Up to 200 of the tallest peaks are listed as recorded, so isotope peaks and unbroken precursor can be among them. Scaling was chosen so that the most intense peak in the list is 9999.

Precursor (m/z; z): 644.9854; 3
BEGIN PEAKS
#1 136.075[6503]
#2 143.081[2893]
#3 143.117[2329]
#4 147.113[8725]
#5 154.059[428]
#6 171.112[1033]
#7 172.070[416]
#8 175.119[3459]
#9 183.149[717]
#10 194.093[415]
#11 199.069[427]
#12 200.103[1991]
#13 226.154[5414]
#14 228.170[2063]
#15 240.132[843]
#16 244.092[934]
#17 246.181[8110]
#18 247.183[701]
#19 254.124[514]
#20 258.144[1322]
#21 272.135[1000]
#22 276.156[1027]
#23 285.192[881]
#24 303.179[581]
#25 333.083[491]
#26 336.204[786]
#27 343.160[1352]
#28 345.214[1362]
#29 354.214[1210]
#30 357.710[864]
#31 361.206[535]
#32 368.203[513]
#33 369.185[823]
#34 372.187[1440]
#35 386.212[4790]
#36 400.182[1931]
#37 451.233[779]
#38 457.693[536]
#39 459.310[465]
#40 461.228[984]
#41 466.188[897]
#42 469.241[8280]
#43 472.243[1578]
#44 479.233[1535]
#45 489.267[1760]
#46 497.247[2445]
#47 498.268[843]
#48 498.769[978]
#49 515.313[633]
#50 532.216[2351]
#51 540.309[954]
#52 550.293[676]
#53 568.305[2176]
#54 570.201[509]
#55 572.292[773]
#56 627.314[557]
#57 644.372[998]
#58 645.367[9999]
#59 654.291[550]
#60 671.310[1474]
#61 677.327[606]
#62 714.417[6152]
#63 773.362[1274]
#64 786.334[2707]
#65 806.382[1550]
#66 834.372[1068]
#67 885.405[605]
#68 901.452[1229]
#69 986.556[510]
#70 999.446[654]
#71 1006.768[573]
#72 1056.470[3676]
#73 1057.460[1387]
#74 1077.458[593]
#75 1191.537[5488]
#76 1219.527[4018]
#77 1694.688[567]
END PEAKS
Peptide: AAQDERDVNGYPKQDVK
Certainty: near certain
PTMs: none
Formula: C81H129N25O30
Monoisotopic mass: 1931.9337 Da
Error: +0.3 ppm
Matched intensity: 51%
Backbone bonds with an ion: 11 of 16
Stretches of unproven order: Q3-R6, P12-K13
Explained peaks: 147.113 = y1, 246.181 = y2, 361.206 = y3, 489.267 = y4, 714.417 = y6, 357.710 = y6^2+, 143.081 = b2, 671.310 = b6, 786.334 = b7, 885.405 = b8, 999.446 = b9, 1056.470 = b10, 1219.527 = b11, 228.170 = y2-18, 472.243 = y4-17, 1191.537 = a11, 343.160 = QDV internal, 354.214 = PKQ internal, 372.187 = KQD internal, 469.241 = PKQD internal, 568.305 = PKQDV internal, 136.075 = imm(Y), 247.183 = y2 isotope

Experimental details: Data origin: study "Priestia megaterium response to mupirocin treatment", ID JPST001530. Organism: Priestia megaterium NBRC 15308 = ATCC 14581. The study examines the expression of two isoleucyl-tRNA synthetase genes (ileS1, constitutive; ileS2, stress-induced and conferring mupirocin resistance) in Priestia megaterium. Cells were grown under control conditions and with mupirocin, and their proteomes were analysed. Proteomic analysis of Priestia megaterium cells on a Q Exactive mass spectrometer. Experimental condition: strain: NBRC 15308 (ATCC 14581). The enzyme used for digestion was trypsin. Instrument of acquisition: Q Exactive.